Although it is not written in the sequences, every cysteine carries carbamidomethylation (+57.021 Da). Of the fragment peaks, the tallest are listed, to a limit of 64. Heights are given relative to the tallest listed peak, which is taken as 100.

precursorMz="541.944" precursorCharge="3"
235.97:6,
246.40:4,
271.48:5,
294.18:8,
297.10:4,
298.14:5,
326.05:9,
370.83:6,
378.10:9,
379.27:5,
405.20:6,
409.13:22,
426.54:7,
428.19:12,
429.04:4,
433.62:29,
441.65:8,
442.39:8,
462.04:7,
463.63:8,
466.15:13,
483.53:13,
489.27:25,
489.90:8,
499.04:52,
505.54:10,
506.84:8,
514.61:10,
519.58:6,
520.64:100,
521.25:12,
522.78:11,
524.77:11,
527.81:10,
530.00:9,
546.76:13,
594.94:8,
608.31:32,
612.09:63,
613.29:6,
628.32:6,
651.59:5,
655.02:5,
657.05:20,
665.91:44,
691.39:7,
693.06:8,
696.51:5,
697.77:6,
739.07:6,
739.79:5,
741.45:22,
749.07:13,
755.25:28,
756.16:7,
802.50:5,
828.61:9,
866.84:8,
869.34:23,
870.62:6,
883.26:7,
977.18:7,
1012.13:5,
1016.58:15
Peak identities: y2 +M[+15.9949]K (294.18); y5 +GKE (608.31); y6 +F (755.25); y6(2+) (378.10); y7 +Q (883.26); y7(2+) (442.39); y8(2+) +E (506.84); b4 (499.04); b5 +I (612.09); b6 +E (741.45); b7 +Q (869.34); b8 +F (1016.58); b11(2+) +GKE (665.91); b5+i (613.29); y6+i (756.16)
Potential peptides:
1. RNDLIEQFGKEM[+15.9949]K (very high)
Molecular formula: C69H114N20O23S | Calculated monoisotopic mass: 1622.8086 Da | Matched intensity: 39% | Protein: Aldehyde-alcohol dehydrogenase (C8U37_1337, A0A2T5I843) | Organism: Trichococcus patagoniensis | Measured neutral mass: 1622.810 Da

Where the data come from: The analysed material came from Trichococcus patagoniensis. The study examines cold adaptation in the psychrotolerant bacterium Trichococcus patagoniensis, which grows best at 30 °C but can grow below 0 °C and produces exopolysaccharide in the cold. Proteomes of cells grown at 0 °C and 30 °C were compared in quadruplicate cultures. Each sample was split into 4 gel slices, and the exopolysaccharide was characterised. Recorded for this sample: strain: DSM 18806T; material: cells; treatment: growth at 30 °C; extract: French press lysate, in-gel tryptic digest; fraction: gel slice d. Proteins were proteolysed with trypsin. Spectra were acquired by CID fragmentation; the instrument was LTQ Orbitrap. Expect fragment mass errors of up to 0.5 m/z.